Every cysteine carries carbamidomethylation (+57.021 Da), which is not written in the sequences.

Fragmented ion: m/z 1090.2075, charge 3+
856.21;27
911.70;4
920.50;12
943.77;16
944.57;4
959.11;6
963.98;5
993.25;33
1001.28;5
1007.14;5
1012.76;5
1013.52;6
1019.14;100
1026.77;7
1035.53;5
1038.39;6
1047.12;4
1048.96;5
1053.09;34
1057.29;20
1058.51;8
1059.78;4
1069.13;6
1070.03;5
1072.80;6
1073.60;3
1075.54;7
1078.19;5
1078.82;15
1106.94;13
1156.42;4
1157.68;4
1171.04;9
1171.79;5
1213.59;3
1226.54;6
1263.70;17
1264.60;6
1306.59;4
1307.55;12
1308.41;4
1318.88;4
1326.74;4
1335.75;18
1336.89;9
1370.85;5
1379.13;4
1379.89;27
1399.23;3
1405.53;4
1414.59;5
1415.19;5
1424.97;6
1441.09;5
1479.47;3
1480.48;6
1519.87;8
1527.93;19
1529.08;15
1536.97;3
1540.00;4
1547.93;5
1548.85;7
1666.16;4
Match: [Acetyl]-ATPEASGSGEKVEGSEPSVTYYRLEEVAKR (0.99)
Chemical formula: C140H222N38O52; Calculated mass: 3267.5895 Da; Precursor error: +3.4 ppm; Intensity explained: 45%; Bonds covered: 13 of 29; Organism: Mus musculus; Order not fixed by the main ion series: A1-T2, A5-S6, G9-E10, E13-S15, P17-T20, Y21-K29
Fragment matches: 1019.14 [y28+++], 856.21 [y14++], 1057.29 [y18++ or b11], 1527.93 [y28++], 1335.75 [y24++], 1263.70 [y22++], 943.77 [y26+++], 1106.94 [y19++], 920.50 [y15++], 1307.55 [y23++], 1171.04 [y20++], 1547.93 [b29++], 1326.74 [y10], 1156.42 [b12], 1479.47 [y27++]

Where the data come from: Sample origin: Mus musculus. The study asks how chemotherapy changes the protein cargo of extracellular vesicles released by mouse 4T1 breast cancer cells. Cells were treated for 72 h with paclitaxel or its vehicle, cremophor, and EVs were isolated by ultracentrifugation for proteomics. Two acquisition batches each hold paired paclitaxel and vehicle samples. The sample: strain: 4T1; material: extracellular vesicles; treatment: vehicle (cremophor); time: 72 h; medium: EV-depleted medium with 5% FBS. What were the spectra measured on? LTQ Orbitrap Elite. Fragment m/z values are accurate only to about 0.5.